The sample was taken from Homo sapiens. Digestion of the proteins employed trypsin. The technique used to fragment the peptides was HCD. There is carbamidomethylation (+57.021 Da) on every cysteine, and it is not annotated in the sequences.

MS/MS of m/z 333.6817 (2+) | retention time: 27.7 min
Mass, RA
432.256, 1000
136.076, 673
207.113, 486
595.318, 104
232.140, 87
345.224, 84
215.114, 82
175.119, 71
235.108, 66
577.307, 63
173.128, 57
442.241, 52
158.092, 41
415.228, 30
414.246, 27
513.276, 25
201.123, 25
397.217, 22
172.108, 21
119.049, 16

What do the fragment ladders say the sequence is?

Taking the precursor at m/z 333.6817 with its charge of 2+, we get a neutral mass of 665.349 Da.

y series, read from the C-terminus, beginning at water plus a proton (19.018):
y1 175.119: +156.101 = R
y2 232.140: +57.021 = G
y3 345.224: +113.084 = L/I
y4 432.256: +87.032 = S
y5 595.318: +163.062 = Y
MH+ - last y ion: 71.04 = A

The peptide comes out as AYSLGR, calculated mass 665.350 Da. Telling L from I takes more than these masses.

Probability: 90%
Could also be: AYSIGR (prob. 5%)
Annotated peaks, assuming the first:
* 175.119 = y(1)+
* 232.140 = y(2)+
* 345.224 = y(3)+
* 432.256 = y(4)+
* 595.318 = y(5)+
* 235.108 = b(2)+
* 158.092 = y(1)-NH3+
* 215.114 = y(2)-NH3+
* 414.246 = y(4)-H2O+
* 415.228 = y(4)-NH3+
* 577.307 = y(5)-H2O+
* 207.113 = a(2)+
* 173.128 = int. SL-CO
* 201.123 = int. SL
* 136.076 = imm. Y